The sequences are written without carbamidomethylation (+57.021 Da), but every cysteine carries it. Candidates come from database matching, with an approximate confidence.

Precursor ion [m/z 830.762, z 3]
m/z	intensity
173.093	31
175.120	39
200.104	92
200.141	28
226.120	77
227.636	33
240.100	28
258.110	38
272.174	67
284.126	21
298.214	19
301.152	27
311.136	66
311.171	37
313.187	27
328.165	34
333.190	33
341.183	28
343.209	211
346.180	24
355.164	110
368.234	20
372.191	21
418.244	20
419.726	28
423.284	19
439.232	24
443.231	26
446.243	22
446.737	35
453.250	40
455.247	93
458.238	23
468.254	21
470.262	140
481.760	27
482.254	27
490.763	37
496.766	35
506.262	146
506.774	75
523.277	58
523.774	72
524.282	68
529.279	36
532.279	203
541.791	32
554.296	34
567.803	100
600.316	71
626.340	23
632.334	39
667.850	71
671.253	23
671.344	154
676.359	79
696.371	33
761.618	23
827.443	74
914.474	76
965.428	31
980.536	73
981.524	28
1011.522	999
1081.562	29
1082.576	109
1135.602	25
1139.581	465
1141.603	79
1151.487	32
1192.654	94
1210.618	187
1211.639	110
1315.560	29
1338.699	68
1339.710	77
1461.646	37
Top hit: QEAKPAAAAAATAQAGAPSGVAAADAPR
Probability correct: 99%
Modified residues: none | Theoretical neutral mass: 2489.2623 Da | Explained intensity: 78% | Protein: Polyketide/non-ribosomal peptide synthetase (MXAN_2798, Q1D8K8) | Protein positions: 1684-1711 | Organism: Myxococcus xanthus | Precursor neutral mass: 2489.264 Da
Peak assignments:
int. AT 173.093
y1 175.120
int. AQ 200.104
int. AK 200.141
int. GAP 226.120
b2-H2O 240.100
b2 258.110
y2 272.174
int. DAP 284.126
a3 301.152
b3-H2O 311.136
int. PAAA 311.171
int. VAAA 313.187
int. AQAG 328.165
int. PSGV 341.183
y3 343.209
int. ADAP 355.164
int. AKPA 368.234
int. ATAQ 372.191
b9 2+ 419.726
b4-H2O 439.232
b10-H2O 2+ 446.243
b10-NH3 2+ 446.737
int. PAAAAA 453.250
b10 2+ 455.247
y4 458.238
b11-H2O 2+ 481.760
b11-NH3 2+ 482.254
b11 2+ 490.763
y11 2+ 506.262
y5 529.279
b12-H2O 2+ 532.279
y12 2+ 541.791
b5 554.296
b13-H2O 2+ 567.803
y6 600.316
b15-NH3 2+ 667.850
y7 671.344
b15 2+ 676.359
b7 696.371
y9 827.443
y10 914.474
b23 2+ 981.524
y11 1011.522
b12 1081.562
y12 1082.576
y13 1139.581
y14 1210.618
y15 1338.699
y15 isotope 1339.710

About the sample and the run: The specimen is from Myxococcus xanthus DK 1622. enzyme=trypsin. The data come from Q Exactive.